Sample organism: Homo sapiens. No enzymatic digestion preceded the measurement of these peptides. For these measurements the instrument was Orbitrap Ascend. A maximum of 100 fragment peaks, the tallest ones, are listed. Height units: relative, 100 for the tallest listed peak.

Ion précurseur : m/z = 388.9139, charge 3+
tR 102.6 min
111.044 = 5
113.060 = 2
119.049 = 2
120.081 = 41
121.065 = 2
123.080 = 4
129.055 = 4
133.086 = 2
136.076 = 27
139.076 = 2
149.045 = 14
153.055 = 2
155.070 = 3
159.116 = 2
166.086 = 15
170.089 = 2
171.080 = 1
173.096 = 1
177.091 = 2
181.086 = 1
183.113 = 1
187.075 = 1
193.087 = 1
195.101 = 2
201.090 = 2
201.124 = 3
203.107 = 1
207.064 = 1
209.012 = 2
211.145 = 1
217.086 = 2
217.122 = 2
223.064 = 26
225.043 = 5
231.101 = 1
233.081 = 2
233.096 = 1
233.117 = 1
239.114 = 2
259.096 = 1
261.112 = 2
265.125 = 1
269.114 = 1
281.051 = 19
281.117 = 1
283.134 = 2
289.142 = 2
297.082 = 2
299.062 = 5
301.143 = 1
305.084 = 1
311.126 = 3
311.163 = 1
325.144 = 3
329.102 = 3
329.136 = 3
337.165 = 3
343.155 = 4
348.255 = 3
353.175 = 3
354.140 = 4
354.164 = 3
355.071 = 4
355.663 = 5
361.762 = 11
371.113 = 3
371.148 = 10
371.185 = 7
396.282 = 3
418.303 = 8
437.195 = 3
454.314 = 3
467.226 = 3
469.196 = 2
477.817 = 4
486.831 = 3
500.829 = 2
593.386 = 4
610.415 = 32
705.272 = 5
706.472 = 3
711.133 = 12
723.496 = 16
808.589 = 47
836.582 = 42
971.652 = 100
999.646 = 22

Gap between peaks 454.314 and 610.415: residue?
The gap comes to 156.101. The residue that fits is arginine (R), residue mass 156.101.

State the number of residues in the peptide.
Length: 9 residues.

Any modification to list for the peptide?
The answer is no.

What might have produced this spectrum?
#1 RAILRIIYF - 0.99

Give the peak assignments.
120.081 immonium F; 136.076 immonium Y; 166.086 y1; 454.314 b4; 593.386 b5-17; 610.415 b5; 706.472 b6-17; 723.496 b6; 808.589 a7; 836.582 b7; 971.652 a8; 999.646 b8

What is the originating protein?
E3 ubiquitin-protein ligase TRIP12 (TRIP12, Q14669), residues 860 to 868.

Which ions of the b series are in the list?
b4, b5, b6, b7 and b8.